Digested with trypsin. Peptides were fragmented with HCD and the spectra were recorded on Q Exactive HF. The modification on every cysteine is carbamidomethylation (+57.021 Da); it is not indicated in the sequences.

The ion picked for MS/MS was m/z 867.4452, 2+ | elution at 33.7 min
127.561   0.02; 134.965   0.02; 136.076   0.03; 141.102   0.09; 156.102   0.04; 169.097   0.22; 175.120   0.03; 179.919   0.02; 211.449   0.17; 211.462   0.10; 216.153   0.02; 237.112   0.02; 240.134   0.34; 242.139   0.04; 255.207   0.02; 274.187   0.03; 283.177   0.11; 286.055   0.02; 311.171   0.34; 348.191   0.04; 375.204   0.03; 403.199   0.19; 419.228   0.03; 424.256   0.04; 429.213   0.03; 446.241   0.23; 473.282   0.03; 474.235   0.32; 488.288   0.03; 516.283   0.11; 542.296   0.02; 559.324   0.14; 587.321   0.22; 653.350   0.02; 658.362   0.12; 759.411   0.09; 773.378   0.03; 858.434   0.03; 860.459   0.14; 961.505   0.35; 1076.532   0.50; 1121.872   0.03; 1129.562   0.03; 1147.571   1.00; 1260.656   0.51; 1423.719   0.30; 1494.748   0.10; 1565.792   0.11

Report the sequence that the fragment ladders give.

In neutral form, the 2+ precursor at m/z 867.4452 has a mass of 1732.876 Da.

The y series goes from the C-terminus, and its starting value is water plus a proton (19.018):
y1 175.120: +156.102 = R
y2 274.187: +99.067 = V
y4 473.282: +199.095 = tentatively A + Q, order unknown
y? 759.411: +286.129 = a gap, not read here
y? 860.459: +101.048 = T
y? 961.505: +101.046 = T
y? 1260.656: +299.151 = tentatively L/I + W, order unknown
y? 1423.719: +163.063 = Y
y? 1494.748: +71.029 = A
y? 1565.792: +71.044 = A
Gap from the last y ion to MH+: 168.09 = tentatively A + P, order unknown

b series, N-terminal residue first, counted from a proton (1.007):
b2 169.097: +168.090 = tentatively A + P, order unknown
b3 240.134: +71.037 = A
b4 311.171: +71.037 = A
b5 474.235: +163.064 = Y
b6 587.321: +113.086 = L/I
b7 658.362: +71.041 = A
b8 773.378: +115.016 = D
b? 1076.532: +303.154 = tentatively F + R, or M(+15.99) + R, order unknown
b? 1147.571: +71.039 = A

The complement of y 759.411 lies 101.05 from b 1076.532: T
The complement of y 473.282 lies 114.04 from b 1147.571: N

From these steps alone: [168.090 Da]AAYLADTTTAN[199.095 Da]VR. Each L may be isoleucine.

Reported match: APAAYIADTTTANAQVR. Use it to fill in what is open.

168.090 Da is AP, whose residues add up to 168.090.
199.095 Da is AQ, whose residues add up to 199.096.
Total: 1732.874 Da calculated, 1732.876 Da from the precursor.

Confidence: 99%
Ions assigned:
- imm Y, 136.08
- a2, 141.10
- b2, 169.10
- y1, 175.12
- b3, 240.13
- y2, 274.19
- a4, 283.18
- b4, 311.17
- int(AYI), 348.19
- int(PAAY), 403.20
- int(AAYI), 419.23
- a5, 446.24
- y4, 473.28
- b5, 474.24
- int(PAAYI), 516.28
- a6, 559.32
- b6, 587.32
- b7, 658.36
- y7, 759.41
- b8, 773.38
- parent-18(2+), 858.43
- y8, 860.46
- y9, 961.51
- b11, 1076.53
- b12-18, 1129.56
- b12, 1147.57
- y12, 1260.66
- y13, 1423.72
- y14, 1494.75
- y15, 1565.79